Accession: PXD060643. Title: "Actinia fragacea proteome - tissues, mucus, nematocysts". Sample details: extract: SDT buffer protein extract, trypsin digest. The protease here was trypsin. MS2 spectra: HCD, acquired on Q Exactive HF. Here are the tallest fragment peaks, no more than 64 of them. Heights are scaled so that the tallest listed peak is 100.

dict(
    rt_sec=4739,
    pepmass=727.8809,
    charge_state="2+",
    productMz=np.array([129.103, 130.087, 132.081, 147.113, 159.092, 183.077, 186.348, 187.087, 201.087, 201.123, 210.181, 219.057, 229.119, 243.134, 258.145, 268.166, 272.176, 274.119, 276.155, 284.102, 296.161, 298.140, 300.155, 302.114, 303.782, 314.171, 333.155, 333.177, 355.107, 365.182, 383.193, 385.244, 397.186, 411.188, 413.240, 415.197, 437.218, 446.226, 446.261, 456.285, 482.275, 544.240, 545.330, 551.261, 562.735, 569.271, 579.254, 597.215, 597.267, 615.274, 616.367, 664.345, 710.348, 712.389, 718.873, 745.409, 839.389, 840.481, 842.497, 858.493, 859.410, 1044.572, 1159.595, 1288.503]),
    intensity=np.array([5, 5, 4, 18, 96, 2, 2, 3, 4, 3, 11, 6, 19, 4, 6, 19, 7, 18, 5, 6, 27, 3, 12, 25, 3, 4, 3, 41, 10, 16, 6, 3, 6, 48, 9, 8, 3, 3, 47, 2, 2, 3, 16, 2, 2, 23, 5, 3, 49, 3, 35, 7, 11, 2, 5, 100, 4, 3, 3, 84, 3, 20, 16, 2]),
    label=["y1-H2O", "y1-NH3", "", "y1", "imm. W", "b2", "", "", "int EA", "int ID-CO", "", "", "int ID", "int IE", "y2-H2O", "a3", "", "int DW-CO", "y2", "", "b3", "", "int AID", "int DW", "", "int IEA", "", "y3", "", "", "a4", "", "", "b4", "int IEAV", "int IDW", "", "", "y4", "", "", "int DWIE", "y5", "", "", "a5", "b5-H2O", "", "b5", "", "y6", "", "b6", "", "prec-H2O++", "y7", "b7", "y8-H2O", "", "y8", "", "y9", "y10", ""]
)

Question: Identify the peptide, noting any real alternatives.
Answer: [Gln->pyro-Glu]-QAIDWIEAVLGEK
How sure: very high, 99%

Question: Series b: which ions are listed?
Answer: b2, b3, b4, b5, b6 and b7.

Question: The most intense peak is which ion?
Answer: Peak m/z 745.409 -> y7: the last 7 residues (EAVLGEK), charge 1+.

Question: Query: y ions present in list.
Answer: y1, y2, y3, y4, y5, y6, y7, y8, y9 and y10.

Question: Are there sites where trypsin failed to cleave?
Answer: No missed cleavages.